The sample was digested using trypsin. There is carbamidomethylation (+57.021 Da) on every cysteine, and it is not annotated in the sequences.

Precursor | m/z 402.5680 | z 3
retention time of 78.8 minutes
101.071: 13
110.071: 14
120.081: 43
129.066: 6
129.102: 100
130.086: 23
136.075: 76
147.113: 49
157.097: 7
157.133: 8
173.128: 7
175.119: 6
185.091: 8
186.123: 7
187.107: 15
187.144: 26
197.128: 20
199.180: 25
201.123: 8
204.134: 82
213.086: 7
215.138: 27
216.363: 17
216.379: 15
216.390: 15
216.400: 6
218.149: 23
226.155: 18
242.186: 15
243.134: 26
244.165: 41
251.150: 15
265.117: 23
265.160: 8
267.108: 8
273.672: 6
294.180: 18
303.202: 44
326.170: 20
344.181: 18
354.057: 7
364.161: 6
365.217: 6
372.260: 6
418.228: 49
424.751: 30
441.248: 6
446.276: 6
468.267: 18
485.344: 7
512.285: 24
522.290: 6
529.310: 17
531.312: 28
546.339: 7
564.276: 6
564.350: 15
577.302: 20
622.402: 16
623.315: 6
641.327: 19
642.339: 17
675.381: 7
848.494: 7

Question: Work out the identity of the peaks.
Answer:
ion	m/z
y1+ +K	147.113
y2+ +G	204.134
y3+ +V	303.202
y4+ +D	418.228
y5+ +I	531.312
b2+ +KL	242.186
b4+ +FG	446.276
b6+ +TQ	675.381
y1-H2O+	129.102
y1-NH3+	130.086
y2-NH3+	187.107
y6-NH3+	642.339
b3-H2O++	186.123
b5-H2O+	529.310
b5-H2O++	265.160
imm(Q)	101.071
imm(F)	120.081

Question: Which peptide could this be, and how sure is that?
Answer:
#1 KLFGTQIDVGK	99%

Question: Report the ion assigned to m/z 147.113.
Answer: The peak at m/z 147.113 is assigned to y1+, which represents the last residue (K), charge 1+.